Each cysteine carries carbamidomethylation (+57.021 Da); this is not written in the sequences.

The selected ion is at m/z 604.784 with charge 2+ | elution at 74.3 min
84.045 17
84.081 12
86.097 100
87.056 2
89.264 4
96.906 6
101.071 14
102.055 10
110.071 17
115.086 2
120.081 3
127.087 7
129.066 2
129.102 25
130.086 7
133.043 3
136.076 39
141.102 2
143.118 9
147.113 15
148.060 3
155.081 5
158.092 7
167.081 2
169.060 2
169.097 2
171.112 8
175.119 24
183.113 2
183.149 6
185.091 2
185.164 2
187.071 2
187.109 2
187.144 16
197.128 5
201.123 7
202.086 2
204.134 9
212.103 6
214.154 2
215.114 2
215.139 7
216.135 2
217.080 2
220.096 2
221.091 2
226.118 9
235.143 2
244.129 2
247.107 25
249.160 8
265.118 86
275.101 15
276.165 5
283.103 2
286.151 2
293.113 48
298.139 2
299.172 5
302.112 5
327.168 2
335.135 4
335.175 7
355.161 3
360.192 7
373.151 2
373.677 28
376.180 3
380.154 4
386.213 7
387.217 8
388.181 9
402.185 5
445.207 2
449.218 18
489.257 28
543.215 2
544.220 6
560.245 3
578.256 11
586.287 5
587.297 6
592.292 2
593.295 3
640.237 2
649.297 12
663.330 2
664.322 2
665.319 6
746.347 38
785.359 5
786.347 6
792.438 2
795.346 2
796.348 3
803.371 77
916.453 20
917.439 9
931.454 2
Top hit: EYIGPAENGMK
Estimated confidence: very high
Chemical formula: C52H81N13O18S | Observed mass: 1207.553 Da
Ions assigned:
* 84.045 = E-H2O immonium
* 84.081 = K-NH3 immonium
* 86.097 = L/I immonium
* 87.056 = N immonium
* 102.055 = a1
* 127.087 = GP-CO internal
* 129.102 = y1-H2O
* 130.086 = y1-NH3
* 136.076 = Y immonium
* 141.102 = PA-CO internal
* 143.118 = IG-CO internal
* 147.113 = y1
* 155.081 = GP internal
* 169.097 = PA internal
* 171.112 = IG internal
* 226.118 = GPA internal
* 265.118 = a2
* 275.101 = b2-H2O
* 293.113 = b2
* 298.139 = PAE internal
* 335.175 = y3
* 355.161 = GPAE internal
* 373.677 = y7^2
* 388.181 = b3-H2O
* 402.185 = y8^2
* 445.207 = b4-H2O
* 449.218 = y4
* 560.245 = y5-H2O
* 578.256 = y5
* 649.297 = y6
* 746.347 = y7
* 785.359 = y8-H2O
* 786.347 = y8-NH3
* 803.371 = y8
* 916.453 = y9

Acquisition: Enzymatic digestion was performed using trypsin. Acquired on Q Exactive with HCD.